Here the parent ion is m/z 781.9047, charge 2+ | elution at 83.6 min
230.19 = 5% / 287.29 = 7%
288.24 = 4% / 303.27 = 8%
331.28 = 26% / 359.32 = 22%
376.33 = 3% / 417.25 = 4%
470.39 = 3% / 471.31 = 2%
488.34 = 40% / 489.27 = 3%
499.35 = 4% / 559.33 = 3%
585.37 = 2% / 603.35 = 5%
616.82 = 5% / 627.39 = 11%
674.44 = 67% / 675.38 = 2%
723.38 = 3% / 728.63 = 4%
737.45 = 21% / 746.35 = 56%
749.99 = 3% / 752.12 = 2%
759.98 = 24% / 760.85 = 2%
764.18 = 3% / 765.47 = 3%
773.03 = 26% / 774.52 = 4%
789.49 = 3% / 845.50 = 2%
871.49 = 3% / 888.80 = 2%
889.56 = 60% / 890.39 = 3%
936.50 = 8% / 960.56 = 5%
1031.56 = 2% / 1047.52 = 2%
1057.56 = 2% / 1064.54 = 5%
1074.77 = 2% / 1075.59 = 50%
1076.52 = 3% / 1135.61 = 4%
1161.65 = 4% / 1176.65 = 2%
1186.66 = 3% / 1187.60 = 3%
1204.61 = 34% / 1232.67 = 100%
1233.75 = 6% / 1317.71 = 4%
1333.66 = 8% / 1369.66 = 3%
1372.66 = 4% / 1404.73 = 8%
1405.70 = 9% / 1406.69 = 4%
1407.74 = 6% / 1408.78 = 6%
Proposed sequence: (tmt)-TPAQFDADELRA (prob. 99%)
Molecular formula: C65[13C]4H108N17[15N]O23 | Precursor error: +0.6 ppm | Bonds covered: 11 of 11 | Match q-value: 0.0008 | Protein: Annexin A1 (ANXA1, P04083) | Location: 114-125 | Species: Homo sapiens | Neutral mass: 1561.795 Da | Order not fixed by the main ion series: none
Peak identities: 359.32 [y3] | 488.34 [y4] | 603.35 [y5] | 674.44 [y6] | 789.49 [y7] | 936.50 [y8] | 1064.54 [y9] | 1135.61 [y10] | 1232.67 [y11] | 616.82 [y11(2+)] | 331.28 [b1] | 499.35 [b3] | 627.39 [b4] | 774.52 [b5] | 889.56 [b6] | 960.56 [b7] | 1075.59 [b8] | 1204.61 [b9] | 1317.71 [b10] | 737.45 [b11(2+)] | 470.39 [y4-18] | 585.37 [y5-18] | 871.49 [b6-18] | 1057.56 [b8-18] | 1186.66 [b9-18] | 303.27 [a1] | 773.03 [precursor-18(2+)] | 489.27 [y4 isotope] | 675.38 [y6 isotope] | 890.39 [b6 isotope] | 1076.52 [b8 isotope] | 1233.75 [y11 isotope]

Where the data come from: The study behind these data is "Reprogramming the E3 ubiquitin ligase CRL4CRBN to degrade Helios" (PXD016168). The sample comes from Homo sapiens. Conditions of this sample: run type: fraction series; strain: Jurkat; material: cells; health: T-cell acute lymphoblastic leukemia cell line; time: 4 hours; tmt channels: vehicle (DMSO) x3, ALV1 1 µM, ALV2 1 µM; fraction: 24. The protein sample was treated with trypsin for digestion. MS2 spectra: CID, acquired on Orbitrap Fusion Lumos. Fragment masses are of low resolution, good to about 0.5 m/z.